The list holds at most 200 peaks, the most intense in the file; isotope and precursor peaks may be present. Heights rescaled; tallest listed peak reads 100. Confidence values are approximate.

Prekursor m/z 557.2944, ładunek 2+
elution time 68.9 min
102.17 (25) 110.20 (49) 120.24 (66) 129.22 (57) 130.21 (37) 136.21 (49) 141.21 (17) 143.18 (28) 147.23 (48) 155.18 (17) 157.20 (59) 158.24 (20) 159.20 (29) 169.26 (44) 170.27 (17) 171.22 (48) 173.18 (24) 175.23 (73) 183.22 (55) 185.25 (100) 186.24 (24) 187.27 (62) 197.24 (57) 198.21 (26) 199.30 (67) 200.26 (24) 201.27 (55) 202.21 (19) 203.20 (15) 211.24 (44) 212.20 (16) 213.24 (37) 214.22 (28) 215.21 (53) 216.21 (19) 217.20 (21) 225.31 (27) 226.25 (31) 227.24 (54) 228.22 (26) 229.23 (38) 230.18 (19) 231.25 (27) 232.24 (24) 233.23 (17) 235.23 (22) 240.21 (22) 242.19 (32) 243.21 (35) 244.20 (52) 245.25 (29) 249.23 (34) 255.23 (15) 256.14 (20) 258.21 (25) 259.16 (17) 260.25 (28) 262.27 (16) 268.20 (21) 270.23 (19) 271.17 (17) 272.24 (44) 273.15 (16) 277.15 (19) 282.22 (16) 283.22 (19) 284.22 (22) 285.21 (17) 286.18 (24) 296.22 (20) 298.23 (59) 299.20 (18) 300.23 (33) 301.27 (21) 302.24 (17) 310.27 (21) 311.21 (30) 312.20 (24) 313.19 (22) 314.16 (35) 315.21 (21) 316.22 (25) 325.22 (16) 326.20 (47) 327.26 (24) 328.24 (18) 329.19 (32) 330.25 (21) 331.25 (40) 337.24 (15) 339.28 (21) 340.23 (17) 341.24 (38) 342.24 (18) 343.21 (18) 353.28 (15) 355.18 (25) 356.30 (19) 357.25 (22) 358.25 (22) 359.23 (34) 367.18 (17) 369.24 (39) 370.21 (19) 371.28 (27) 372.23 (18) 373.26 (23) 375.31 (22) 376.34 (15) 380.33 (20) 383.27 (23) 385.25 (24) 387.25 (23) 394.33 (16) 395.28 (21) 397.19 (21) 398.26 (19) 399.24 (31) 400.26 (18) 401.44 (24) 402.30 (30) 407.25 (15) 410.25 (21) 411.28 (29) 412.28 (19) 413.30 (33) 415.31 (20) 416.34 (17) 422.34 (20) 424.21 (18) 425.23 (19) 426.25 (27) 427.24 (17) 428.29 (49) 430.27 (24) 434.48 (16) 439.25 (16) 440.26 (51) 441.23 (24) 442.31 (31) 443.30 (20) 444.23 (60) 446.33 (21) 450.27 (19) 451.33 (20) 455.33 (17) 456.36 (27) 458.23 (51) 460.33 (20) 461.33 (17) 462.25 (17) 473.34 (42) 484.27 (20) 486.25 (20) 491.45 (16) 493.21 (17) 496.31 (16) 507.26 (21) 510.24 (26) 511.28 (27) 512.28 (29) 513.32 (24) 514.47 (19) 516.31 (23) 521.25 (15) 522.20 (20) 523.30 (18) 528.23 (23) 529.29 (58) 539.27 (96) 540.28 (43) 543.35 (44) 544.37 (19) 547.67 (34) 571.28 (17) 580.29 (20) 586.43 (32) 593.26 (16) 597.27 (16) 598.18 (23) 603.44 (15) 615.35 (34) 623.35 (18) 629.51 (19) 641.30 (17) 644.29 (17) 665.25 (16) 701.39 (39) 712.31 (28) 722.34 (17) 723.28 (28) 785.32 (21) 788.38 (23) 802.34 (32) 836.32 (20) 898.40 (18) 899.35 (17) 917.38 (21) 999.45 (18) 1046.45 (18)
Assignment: [Gln->pyro-Glu]-QVDSDLAAALK
Match confidence: high
PTMs: cyclisation to pyroglutamate on the N-terminus
Chemical formula: C48H80N12O18
Monoisotopic mass: 1112.5714 Da
Mass error: +2.6 ppm
Intensity explained: 11%
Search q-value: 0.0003
Precursor neutral mass: 1112.574 Da
Order taken from the database: Q1-V2
Peaks accounted for: 147.23 y1, 260.25 y2, 331.25 y3, 402.30 y4, 473.34 y5, 586.43 y6, 701.39 y7, 788.38 y8, 211.24 b2, 326.20 b3, 413.30 b4, 528.23 b5, 641.30 b6, 712.31 b7, 242.19 y2-H2O, 183.22 a2, 298.23 a3

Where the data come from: Sample species: Salmonella phage SPN3US. Conditions of this sample: material: cells; medium: M9CA medium with glucose. Protease for the digest: trypsin. Instrument: Orbitrap Fusion Lumos. Fragment m/z values are accurate only to about 0.5.